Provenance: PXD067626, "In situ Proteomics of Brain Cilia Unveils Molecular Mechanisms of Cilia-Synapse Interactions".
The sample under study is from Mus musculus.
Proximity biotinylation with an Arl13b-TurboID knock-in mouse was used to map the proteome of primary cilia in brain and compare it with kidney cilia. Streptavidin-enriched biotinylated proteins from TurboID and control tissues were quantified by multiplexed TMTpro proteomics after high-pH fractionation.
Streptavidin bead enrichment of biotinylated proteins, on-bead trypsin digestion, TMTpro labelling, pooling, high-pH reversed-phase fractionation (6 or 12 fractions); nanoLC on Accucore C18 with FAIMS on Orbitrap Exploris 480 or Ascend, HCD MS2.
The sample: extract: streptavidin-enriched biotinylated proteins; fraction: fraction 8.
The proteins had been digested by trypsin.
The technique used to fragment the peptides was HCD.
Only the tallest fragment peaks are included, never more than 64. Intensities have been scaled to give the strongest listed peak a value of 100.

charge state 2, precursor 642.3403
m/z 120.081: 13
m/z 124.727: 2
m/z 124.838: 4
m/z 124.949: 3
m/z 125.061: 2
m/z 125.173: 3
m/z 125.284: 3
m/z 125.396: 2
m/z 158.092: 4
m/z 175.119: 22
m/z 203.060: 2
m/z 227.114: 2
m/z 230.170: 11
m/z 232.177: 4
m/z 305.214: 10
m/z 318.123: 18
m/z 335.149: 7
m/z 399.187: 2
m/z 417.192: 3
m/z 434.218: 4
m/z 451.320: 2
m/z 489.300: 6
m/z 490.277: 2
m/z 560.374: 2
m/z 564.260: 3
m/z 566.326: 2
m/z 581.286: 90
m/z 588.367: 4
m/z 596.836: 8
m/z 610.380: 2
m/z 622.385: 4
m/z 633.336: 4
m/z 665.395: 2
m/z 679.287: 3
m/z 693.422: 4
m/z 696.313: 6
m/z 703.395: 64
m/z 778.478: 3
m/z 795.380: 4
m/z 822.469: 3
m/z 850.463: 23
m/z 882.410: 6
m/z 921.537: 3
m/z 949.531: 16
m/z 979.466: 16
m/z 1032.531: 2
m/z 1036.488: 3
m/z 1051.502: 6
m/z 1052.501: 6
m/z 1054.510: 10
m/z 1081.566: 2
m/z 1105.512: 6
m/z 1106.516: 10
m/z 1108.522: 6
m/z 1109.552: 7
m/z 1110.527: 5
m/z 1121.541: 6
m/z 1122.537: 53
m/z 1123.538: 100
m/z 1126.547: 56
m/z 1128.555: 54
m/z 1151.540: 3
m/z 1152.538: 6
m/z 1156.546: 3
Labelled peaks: {"Imm-F": 120.08, "y1-NH3+": 158.09, "y1+": 175.12, "cleaved tag": 305.21, "y2-NH3+": 318.12, "y2+": 335.15, "y3-NH3+": 417.19, "y3+": 434.22, "b2+": 489.30, "a3+": 560.37, "y4-NH3+": 564.26, "y4+": 581.29, "b3+": 588.37, "prec-H2O++": 633.34, "y5-NH3+": 679.29, "y5+": 696.31, "b4+": 703.40, "y6+": 795.38, "a5+": 822.47, "b5+": 850.46, "y7+": 882.41, "a6+": 921.54, "b6+": 949.53, "a7+": 1081.57, "b7+": 1109.55}
Top hit: [TMTpro]-PSVDFVC[Carbamidomethyl]R
Conf.: almost certain
Lower-ranked matches: n/a
Elemental formula: C50[13C]7H91N13[15N]2O16S
Calculated monoisotopic mass: 1282.6664 Da
Explained intensity: 44%
Bond coverage: 7 of 7
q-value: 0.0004
Measured neutral mass: 1282.666 Da
Order not shown by the fragments: none